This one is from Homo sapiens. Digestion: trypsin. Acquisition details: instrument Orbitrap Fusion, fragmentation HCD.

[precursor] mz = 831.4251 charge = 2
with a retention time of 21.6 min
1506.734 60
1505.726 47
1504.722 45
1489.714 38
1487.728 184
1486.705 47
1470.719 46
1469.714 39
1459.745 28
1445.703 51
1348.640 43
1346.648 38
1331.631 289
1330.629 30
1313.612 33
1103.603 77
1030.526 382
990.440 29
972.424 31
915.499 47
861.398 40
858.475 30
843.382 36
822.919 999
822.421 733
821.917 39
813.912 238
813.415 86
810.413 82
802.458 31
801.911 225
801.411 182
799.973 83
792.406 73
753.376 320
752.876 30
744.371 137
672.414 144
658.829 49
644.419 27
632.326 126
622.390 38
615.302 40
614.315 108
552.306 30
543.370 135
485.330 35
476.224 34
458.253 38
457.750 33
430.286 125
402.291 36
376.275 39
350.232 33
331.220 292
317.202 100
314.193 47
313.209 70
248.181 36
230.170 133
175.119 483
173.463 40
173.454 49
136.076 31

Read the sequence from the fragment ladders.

Given a precursor m/z of 831.4251 and a charge of 2+, the neutral mass equals 1660.836 Da.

The y series is read from the C-terminus and starts from water plus a proton (19.018):
y1 175.119: +156.101 = R
y2 331.220: +156.101 = R
y4 632.326: +301.106 = a gap (could be D + W, in either order)
y? 861.398: +229.072 = a gap (could be D + N, in either order)
y? 990.440: +129.042 = E
MH+ - last y ion: 671.40 = a gap, not read here

For the b series, read from the N-terminus and start from a proton (1.007):
b1 317.202: +316.195 = S with the terminal +229.16
b2 430.286: +113.084 = L/I
b3 543.370: +113.084 = L/I
b4 672.414: +129.044 = E
b? 858.475: +186.061 = a gap (could be W, or A + D, or E + G, in either order)
b? 915.499: +57.024 = G
b? 1030.526: +115.027 = D
b? 1331.631: +301.105 = a gap (could be D + W, in either order)
b? 1487.728: +156.097 = R
Going from the last b ion to the whole peptide (MH+ minus water): 156.10 = R

Joining the ladders at b 858.475 and y 861.398: 57.02 = G

Putting the steps together: (+229.16)-SLLEEGGD{301.105}RR. This is not a full sequence. L stands for leucine or isoleucine, which have the same mass.

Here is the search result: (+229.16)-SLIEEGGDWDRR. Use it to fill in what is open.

- WD: calculated 301.106, observed 301.105
Peptide mass: 1660.837 Da (calculated).

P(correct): 99%
Peak labels: y1 at 175.119, y2 at 331.220, y4 at 632.326, y7 at 861.398, y8 at 990.440, b1 at 317.202, b2 at 430.286, b3 at 543.370, b4 at 672.414, b6 at 858.475, b7 at 915.499, b8 at 1030.526, b10 at 1331.631, b11 at 1487.728, b11^2 at 744.371, y2-H2O at 313.209, y2-NH3 at 314.193, y4-H2O at 614.315, y4-NH3 at 615.302, y7-H2O at 843.382, y8-H2O at 972.424, b10-H2O at 1313.612, b11-H2O at 1469.714, b11-NH3 at 1470.719, a2 at 402.291, a4 at 644.419, a11 at 1459.745, prec-H2O^2 at 822.421, prec-NH3^2 at 822.919, whole tag at 230.170